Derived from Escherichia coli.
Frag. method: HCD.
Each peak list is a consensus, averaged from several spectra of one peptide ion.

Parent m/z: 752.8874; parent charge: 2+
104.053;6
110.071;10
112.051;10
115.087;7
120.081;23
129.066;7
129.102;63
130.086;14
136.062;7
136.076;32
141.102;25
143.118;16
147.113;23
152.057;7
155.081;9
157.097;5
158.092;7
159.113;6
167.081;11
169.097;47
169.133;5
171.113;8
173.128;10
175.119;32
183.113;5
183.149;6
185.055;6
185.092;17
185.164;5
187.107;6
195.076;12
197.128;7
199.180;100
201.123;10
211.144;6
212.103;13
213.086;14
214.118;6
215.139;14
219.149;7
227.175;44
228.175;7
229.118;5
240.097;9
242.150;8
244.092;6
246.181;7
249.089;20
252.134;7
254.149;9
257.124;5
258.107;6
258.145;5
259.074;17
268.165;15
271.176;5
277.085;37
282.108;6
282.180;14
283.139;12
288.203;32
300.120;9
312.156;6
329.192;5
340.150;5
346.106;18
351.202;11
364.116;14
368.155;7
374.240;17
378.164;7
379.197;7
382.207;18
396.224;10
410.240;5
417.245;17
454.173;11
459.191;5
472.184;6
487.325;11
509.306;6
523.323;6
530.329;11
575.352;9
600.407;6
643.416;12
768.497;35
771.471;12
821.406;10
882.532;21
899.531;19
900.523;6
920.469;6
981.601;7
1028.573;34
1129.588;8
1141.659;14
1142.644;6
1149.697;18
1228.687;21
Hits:
#1 M[Oxidation]ESIEQQLIELR - secure
Calculated mass: 1503.7603 Da
Matched intensity: 27%
Cleavages seen: 10 of 11
Order taken from the database: M1-E2
Fragment annotation:
* 175.119 = y1
* 288.203 = y2
* 417.245 = y3
* 530.329 = y4
* 643.416 = y5
* 771.471 = y6
* 899.531 = y7
* 1028.573 = y8
* 1141.659 = y9
* 1228.687 = y10
* 277.085 = b2
* 364.116 = b3
* 158.092 = y1-NH3
* 271.176 = y2-NH3
* 213.086 = b2-CH4SO
* 259.074 = b2-H2O
* 300.120 = b3-CH4SO
* 346.106 = b3-H2O
* 459.191 = b4-H2O
* 249.089 = a2
* 104.053 = immonium M
* 900.523 = y7 iso1
* 1142.644 = y9 iso1